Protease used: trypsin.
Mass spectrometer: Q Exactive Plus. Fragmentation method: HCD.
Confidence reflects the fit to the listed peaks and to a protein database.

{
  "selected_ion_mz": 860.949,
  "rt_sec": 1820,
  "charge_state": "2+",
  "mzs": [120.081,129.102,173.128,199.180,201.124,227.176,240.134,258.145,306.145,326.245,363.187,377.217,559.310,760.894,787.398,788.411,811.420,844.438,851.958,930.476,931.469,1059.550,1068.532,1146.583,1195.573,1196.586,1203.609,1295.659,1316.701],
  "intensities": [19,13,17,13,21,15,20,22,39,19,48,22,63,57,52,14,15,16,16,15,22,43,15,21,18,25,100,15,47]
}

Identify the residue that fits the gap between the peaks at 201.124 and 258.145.
The peaks are 57.021 apart, matching glycine (G) with residue mass 57.021.

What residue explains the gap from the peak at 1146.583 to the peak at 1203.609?
That is a gap of 57.026, so it matches glycine (G) (residue mass 57.021).

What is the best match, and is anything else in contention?
VTGFLGSGSKPMPVSEK
Conf.: firm

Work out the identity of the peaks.
1203.609 → y12
559.310 → y5
760.894 → y15(2+)
787.398 → y7
363.187 → y3
1316.701 → y13
1059.550 → y10
306.145 → internal-TGF
258.145 → b3
1146.583 → y11
201.124 → b2
240.134 → b3-H2O
120.081 → immonium F
173.128 → a2
851.958 → parent-H2O(2+)
811.420 → y16(2+)
129.102 → y1-H2O

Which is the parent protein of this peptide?
Transcription termination/antitermination protein NusG (nusG, A0A0H3CCY8), residues 93 to 109.

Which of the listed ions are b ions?
b2 and b3.

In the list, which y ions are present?
y3, y5, y7, y10, y11, y12, y13, y15 and y16.

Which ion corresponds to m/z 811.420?
m/z 811.420 is due to y16(2+), that is, the last 16 residues (TGFLGSGSKPMPVSEK), charge 2+.